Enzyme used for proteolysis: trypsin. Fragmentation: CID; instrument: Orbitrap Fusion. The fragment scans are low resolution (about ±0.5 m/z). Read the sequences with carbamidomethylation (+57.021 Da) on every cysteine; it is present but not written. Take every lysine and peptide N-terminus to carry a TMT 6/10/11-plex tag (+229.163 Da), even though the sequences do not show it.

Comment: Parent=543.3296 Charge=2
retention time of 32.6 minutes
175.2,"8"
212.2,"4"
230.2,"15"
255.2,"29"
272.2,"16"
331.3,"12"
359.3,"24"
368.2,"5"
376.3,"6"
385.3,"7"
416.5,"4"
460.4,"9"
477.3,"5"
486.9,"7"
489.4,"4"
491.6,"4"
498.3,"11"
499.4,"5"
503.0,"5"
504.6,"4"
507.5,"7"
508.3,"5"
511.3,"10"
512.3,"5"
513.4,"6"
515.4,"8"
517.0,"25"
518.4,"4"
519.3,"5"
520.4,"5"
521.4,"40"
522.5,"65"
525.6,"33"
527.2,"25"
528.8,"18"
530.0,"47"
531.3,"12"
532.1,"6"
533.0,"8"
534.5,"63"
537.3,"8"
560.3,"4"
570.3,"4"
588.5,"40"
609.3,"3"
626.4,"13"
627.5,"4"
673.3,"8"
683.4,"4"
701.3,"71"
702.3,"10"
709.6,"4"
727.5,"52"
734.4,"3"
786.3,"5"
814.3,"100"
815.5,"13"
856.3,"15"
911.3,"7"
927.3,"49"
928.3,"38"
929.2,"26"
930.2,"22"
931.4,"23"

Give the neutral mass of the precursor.
1084.645 Da, found by subtracting 1.00728 from the m/z and multiplying the difference by 2.

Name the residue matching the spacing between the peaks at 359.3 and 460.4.
For a gap of 101.1, the match is threonine (T), with residue mass 101.0.

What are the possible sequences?
- ETQILPR [99%]

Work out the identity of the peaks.
175.2 y1, 255.2 y2-NH3, 272.2 y2, 331.3 a1, 359.3 b1, 368.2 y3-NH3, 385.3 y3, 460.4 b2, 498.3 y4, 499.4 y4 iso1, 534.5 precursor-H2O++, 560.3 a3, 570.3 b3-H2O, 588.5 b3, 626.4 y5, 627.5 y5 iso1, 683.4 b4-H2O, 701.3 b4, 702.3 b4 iso1, 727.5 y6